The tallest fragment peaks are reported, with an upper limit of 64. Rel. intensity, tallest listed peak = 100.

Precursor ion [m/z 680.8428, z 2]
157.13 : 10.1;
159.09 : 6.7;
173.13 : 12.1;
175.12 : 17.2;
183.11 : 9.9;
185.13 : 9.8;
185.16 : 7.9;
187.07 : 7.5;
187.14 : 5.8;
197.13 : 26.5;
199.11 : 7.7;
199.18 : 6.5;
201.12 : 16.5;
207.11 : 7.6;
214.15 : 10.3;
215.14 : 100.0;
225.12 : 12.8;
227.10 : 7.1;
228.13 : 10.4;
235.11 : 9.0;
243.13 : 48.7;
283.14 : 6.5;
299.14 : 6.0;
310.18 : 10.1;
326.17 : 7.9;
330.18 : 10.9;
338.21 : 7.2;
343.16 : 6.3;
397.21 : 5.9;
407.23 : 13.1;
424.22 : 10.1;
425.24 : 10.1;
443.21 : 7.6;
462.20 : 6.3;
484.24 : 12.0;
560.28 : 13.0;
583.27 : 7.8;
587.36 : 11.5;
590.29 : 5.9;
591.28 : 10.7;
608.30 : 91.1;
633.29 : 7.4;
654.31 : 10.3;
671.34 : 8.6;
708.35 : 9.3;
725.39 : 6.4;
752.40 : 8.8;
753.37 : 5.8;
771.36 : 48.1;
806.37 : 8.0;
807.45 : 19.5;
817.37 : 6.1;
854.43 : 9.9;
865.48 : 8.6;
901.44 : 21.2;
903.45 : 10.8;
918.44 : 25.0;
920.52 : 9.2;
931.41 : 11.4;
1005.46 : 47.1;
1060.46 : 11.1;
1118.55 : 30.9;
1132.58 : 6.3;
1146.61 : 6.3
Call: EILSFYPSNYK (99%)
Elemental formula: C65H93N13O19; Calculated mass: 1359.6711 Da; Matched intensity: 56%; Backbone bonds with an ion: 7 of 10; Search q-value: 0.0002; Precursor neutral mass: 1359.671 Da; Residues the ladder does not order: E1-I2, P7-S8, Y10-K11
Ions assigned: 173.13 int(LS-CO), 183.11 int(LS-H2O), 201.12 int(LS), 207.11 int(SF-CO), 215.14 a2, 225.12 b2-H2O, 235.11 int(SF), 243.13 b2, 299.14 int(PSN), 310.18 y2, 338.21 b3-H2O, 424.22 y3, 425.24 b4-H2O, 462.20 int(YPSN), 590.29 y5-H2O, 591.28 y5-NH3, 608.30 y5, 771.36 y6, 918.44 y7, 1005.46 y8, 1118.55 y9

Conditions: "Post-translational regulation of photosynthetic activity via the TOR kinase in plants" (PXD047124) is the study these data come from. The sample is from Nicotiana benthamiana. Experimental condition: material: leaf; treatment: biotin labelling; time: 30 min; extract: streptavidin enrichment of biotinylated proteins. Proteolytic enzyme: trypsin. Spectra were acquired by HCD fragmentation; the instrument was Q Exactive.